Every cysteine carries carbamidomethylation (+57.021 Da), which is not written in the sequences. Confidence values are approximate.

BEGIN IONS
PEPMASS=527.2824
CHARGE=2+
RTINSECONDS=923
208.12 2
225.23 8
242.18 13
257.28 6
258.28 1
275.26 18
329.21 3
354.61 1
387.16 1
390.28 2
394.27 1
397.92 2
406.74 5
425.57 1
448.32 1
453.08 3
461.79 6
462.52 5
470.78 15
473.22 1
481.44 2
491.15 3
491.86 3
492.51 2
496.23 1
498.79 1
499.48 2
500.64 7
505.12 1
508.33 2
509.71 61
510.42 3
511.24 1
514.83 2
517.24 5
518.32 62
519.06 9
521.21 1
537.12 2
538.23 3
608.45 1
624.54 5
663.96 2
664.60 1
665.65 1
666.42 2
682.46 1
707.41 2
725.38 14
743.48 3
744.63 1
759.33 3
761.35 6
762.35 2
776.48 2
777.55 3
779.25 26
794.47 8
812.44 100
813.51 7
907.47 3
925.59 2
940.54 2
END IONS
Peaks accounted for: {"275.26": "y2", "725.38": "y6", "812.44": "y7", "406.74": "y7^2", "470.78": "y8^2", "242.18": "b2", "329.21": "b3", "517.24": "b5", "779.25": "b7", "907.47": "b8", "257.28": "y2-H2O", "794.47": "y7-H2O", "225.23": "b2-NH3", "761.35": "b7-H2O", "518.32": "p-H2O^2", "519.06": "p-NH3^2", "813.51": "y7 isotope"}
Call: LQSTSFDKK
How sure: 99%
Elemental formula: C46H76N12O16; Precursor mass error: +0.0 ppm; Intensity explained: 66%; Backbone bonds with an ion: 6 of 8; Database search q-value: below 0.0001; Measured neutral mass: 1052.550 Da

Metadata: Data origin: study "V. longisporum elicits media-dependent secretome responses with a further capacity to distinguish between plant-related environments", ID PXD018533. The sample was obtained from Verticillium longisporum. The study compares the secreted proteins (exoproteome) of the vascular plant pathogen Verticillium longisporum grown in different media, including non-plant media, pectin-rich simulated xylem medium and xylem sap extracted from Brassica napus. Pre-grown mycelium was shifted into each medium for four days, and supernatant proteins were analysed by gel-based label-free LC-MS/MS. Recorded for this sample: strain: Vl43; material: culture supernatant (exoproteome); medium: simulated xylem medium; time: 4 days in test medium after 4 days pre-culture. The proteins underwent trypsin digestion. Acquired on LTQ Orbitrap Velos with CID. Expect fragment mass errors of up to 0.5 m/z.